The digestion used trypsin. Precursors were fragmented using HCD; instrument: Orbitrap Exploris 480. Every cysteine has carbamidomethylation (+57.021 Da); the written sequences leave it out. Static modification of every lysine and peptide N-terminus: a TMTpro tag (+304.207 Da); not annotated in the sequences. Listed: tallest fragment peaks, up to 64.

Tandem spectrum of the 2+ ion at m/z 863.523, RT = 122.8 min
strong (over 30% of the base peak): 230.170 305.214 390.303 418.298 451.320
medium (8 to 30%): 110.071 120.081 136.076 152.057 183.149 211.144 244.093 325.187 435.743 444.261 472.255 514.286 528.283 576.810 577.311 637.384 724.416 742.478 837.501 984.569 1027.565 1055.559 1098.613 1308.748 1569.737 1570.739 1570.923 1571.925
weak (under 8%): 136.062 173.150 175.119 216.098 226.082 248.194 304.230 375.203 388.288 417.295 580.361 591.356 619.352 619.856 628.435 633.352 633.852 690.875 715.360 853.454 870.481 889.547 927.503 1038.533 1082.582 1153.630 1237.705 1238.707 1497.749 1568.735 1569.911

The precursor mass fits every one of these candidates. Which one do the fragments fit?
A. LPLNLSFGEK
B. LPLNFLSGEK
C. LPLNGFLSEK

B, namely LPLNFLSGEK.

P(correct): 0.99
Fragment annotation: 451.320 (y(1)); 580.361 (y(2)); 637.384 (y(3)); 724.416 (y(4)); 837.501 (y(5)); 984.569 (y(6)); 1098.613 (y(7)); 1308.748 (y(9)); 418.298 (b(1)); 628.435 (b(3)); 742.478 (b(4)); 889.547 (b(5)); 390.303 (a(1)); 183.149 (int(PL-CO)); 211.144 (int(PL)); 325.187 (int(PLN)); 375.203 (int(LNF)); 472.255 (int(PLNF)); 120.081 (Imm-F); 305.214 (tag ion)